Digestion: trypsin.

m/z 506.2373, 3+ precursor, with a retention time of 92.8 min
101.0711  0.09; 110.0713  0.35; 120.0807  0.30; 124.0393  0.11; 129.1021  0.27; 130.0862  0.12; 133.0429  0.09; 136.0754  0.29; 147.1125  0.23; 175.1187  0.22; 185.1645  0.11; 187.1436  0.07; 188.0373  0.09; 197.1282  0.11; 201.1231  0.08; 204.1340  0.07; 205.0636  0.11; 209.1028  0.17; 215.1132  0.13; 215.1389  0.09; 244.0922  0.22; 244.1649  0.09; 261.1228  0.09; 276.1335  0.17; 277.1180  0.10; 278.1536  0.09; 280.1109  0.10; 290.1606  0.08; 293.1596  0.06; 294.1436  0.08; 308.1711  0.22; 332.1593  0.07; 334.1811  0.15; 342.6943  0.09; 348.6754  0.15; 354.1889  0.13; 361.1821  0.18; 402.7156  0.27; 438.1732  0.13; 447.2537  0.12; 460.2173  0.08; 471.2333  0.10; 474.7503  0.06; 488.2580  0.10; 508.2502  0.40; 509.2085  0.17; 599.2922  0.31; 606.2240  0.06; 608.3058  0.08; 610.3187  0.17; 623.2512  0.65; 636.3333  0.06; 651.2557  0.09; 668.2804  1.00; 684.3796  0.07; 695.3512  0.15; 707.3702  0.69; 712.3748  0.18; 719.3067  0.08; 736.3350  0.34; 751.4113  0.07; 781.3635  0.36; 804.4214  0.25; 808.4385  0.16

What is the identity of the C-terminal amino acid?
Arginine (R).

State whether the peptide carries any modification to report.
Yes, the peptide is modified: carbamidomethylation on C9.

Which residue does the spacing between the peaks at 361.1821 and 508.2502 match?
Peak-to-peak difference 147.0681; matches phenylalanine (F), residue mass 147.0684.

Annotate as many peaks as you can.
imm(H): 110.0713
imm(F): 120.0807
imm(C(cam)): 133.0429
y1: 175.1187
b2: 209.1028
y3: 361.1821
b4: 438.1732
y4: 508.2502
b5: 509.2085
b6-NH3: 606.2240
b6: 623.2512
y5-NH3: 651.2557
y5: 668.2804
b7-NH3: 719.3067
b7: 736.3350
y6: 781.3635

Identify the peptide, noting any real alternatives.
AHNDANILC[Carbamidomethyl]FGER
How sure: 99%

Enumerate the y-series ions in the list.
y1, y3, y4, y5 and y6.